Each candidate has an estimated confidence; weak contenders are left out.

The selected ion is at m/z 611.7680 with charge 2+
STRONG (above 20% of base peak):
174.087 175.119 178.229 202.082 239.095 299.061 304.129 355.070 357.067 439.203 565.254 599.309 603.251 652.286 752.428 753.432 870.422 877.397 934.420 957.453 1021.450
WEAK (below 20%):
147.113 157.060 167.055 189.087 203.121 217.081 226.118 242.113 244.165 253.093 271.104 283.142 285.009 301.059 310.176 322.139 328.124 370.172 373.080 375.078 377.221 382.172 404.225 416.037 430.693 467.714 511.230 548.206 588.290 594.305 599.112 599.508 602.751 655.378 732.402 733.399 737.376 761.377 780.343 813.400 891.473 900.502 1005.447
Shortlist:
  NSSGPQSGWM(+15.99)R (99%)
Molecular formula: C49H75N17O18S
Theoretical neutral mass: 1221.5197 Da
Precursor mass error: +1.5 ppm
Intensity explained: 42%
Protein: SR-related CTD-associated factor 11 (Scaf11, E9PZM7)
Location: 1185-1195
Species: Mus musculus
Order not shown by the fragments: N1-S2, G8-M10
Peak annotations: 175.119 [y1 +R] | 565.254 [y4 +GWM(+15.99)] | 652.286 [y5 +S] | 780.343 [y6 +Q] | 877.397 [y7 +P] | 439.203 [y7^2+] | 934.420 [y8 +G] | 467.714 [y8^2+] | 1021.450 [y9 +S] | 511.230 [y9^2+] | 202.082 [b2 +NS] | 588.290 [y5-64] | 813.400 [y7-64] | 430.693 [y7-17^2+] | 870.422 [y8-64] | 957.453 [y9-64] | 271.104 [b3-18] | 328.124 [b4-18] | 174.087 [a2] | 603.251 [precursor-17^2+] | 242.113 [internal SGP] | 283.142 [internal GPQ] | 370.172 [internal SGPQ]

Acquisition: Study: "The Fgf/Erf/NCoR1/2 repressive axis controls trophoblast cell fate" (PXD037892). The sample material stems from Mus musculus. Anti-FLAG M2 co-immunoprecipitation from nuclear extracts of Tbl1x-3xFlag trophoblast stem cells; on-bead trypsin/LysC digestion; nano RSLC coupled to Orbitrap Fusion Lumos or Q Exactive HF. Sample conditions: strain: TSGFP trophoblast stem cell line; material: trophoblast stem cells; genotype: Tbl1x-3xFlag overexpression; treatment: PD0325901; dose: 3 µM; extract: anti-FLAG co-immunoprecipitation of nuclear extract, on-bead digest; method: Orbitrap Fusion Lumos. The proteins had been digested by trypsin. The technique used to fragment the peptides was HCD.